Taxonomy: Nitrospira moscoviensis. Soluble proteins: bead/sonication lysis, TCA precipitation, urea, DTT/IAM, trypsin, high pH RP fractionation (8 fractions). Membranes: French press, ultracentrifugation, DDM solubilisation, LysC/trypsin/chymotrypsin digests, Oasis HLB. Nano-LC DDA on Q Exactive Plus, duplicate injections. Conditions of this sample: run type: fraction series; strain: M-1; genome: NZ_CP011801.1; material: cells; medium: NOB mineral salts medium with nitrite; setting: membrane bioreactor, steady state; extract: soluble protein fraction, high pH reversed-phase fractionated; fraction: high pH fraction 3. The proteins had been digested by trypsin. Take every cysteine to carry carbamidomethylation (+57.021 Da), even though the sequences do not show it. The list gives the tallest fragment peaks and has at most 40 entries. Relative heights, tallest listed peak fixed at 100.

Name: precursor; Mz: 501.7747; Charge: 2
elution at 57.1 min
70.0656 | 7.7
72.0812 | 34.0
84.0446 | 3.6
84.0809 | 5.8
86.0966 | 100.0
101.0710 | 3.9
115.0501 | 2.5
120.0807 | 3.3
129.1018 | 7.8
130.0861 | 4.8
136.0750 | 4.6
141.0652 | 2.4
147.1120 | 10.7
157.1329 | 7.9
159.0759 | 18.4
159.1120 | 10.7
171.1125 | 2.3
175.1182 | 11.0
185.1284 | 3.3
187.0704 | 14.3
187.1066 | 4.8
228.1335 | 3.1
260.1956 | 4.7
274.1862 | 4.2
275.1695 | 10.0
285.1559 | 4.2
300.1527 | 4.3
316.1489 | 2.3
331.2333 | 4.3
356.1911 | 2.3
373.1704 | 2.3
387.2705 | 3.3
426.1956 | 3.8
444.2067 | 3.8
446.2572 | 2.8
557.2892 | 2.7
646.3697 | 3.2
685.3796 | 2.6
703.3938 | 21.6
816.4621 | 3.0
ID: DAIGSLDALK 99%
Modified residues: none
Theoretical neutral mass: 1001.5393 Da
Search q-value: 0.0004
Source protein: Serine hydroxymethyltransferase (glyA, A0A0K2G6K8)
Protein positions: 3-12
What each peak is:
- 84.0809: imm. K-NH3
- 86.0966: imm. L/I
- 129.1018: y1-H2O
- 130.0861: y1-NH3
- 147.1120: y1
- 157.1329: AI-CO internal
- 159.0759: a2
- 171.1125: IG internal
- 185.1284: AI internal
- 187.0704: b2
- 260.1956: y2
- 300.1527: b3
- 316.1489: SLD internal
- 331.2333: y3
- 373.1704: GSLD internal
- 426.1956: b5-H2O
- 444.2067: b5
- 446.2572: y4
- 557.2892: b6
- 646.3697: y6
- 685.3796: y7-H2O
- 703.3938: y7